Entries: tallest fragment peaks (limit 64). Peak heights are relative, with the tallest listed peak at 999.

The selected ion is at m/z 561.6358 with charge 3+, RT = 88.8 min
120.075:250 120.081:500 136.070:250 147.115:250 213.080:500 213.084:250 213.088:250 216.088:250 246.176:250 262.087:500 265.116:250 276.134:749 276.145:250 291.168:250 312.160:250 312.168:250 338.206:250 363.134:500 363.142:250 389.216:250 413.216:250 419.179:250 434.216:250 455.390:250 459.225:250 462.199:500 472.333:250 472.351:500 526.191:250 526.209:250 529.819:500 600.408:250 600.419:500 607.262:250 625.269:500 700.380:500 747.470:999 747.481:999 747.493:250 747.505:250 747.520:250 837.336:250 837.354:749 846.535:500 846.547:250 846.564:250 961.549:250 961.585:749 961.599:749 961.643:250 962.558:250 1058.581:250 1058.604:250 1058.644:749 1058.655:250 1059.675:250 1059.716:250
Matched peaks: immonium F at 120.081, y1 at 147.115, int GGM(+15.99) at 262.087, b2 at 265.116, int TGGM(+15.99) at 363.134, int PDVF at 459.225, b5-CH4SO at 462.199, y4 at 472.351, b5 at 526.191, y9++ at 529.819, y5 at 600.408, b6-H2O at 607.262, b6 at 625.269, y6 at 747.481, b8 at 837.336, y7 at 846.547, y8 at 961.585, y9 at 1058.644
Proposed peptide: YTGGM(+15.99)VPDVFQIIVK
How sure: 0.99
Elemental formula: C78H123N17O22S
Intensity explained: 38%
Bond coverage: 9 of 14
Order not shown by the fragments: Y1-T2, G3-M5, I12-V14

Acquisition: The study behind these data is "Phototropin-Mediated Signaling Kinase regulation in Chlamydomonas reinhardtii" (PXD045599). The biological source of the sample is Chlamydomonas reinhardtii. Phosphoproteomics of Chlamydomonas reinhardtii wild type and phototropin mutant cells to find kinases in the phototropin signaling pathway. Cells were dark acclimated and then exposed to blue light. The peptides come from proteins digested with trypsin. Instrument for these spectra: TripleTOF 5600.